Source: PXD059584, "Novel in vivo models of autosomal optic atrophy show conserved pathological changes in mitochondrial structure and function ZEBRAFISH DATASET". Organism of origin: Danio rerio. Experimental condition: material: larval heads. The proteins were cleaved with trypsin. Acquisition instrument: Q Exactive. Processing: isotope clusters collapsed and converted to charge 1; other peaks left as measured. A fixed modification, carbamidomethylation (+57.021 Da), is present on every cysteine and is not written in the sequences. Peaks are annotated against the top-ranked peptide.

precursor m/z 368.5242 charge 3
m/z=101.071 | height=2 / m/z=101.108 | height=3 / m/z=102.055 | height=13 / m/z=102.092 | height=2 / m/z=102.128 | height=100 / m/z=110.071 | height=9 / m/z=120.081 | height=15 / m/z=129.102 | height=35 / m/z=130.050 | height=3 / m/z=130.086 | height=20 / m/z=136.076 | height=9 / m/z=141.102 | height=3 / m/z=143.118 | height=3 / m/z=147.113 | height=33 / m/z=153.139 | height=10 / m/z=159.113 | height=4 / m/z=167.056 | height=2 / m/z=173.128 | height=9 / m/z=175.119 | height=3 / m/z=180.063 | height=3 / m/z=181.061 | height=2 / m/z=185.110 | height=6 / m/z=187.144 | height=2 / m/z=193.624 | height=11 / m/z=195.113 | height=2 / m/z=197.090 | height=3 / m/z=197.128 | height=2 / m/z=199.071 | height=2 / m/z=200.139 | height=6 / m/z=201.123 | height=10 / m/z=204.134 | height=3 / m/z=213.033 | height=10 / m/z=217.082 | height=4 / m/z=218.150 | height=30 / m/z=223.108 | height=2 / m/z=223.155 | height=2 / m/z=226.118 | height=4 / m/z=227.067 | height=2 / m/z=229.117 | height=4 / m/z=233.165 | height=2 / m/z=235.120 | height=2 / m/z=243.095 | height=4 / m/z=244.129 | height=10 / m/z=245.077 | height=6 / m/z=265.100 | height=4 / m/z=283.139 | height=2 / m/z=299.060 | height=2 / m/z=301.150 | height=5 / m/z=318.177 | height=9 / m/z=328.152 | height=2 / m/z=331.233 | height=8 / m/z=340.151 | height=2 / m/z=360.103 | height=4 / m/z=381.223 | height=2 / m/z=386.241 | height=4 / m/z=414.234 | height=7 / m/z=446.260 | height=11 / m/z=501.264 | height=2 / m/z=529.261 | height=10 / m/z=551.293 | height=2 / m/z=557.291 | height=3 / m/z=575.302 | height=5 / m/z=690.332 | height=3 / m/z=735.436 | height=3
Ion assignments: 147.11 -> y1 | 218.15 -> y2 | 331.23 -> y3 | 446.26 -> y4 | 575.30 -> y5 | 690.33 -> y6 | 244.13 -> b2 | 301.15 -> b3 | 414.23 -> b4 | 529.26 -> b5 | 129.10 -> y1-H2O | 130.09 -> y1-NH3 | 200.14 -> y2-H2O | 201.12 -> y2-NH3 | 557.29 -> y5-H2O | 226.12 -> b2-H2O | 283.14 -> b3-H2O | 101.11 -> a1 | 386.24 -> a4 | 501.26 -> a5 | 360.10 -> int. DED | 102.06 -> immonium E
Match: KDGIDEDIAK, very high, 99%
Modified residues: none; Elemental formula: C46H78N12O19; Matched intensity: 46%; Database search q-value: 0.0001; Organism: Danio rerio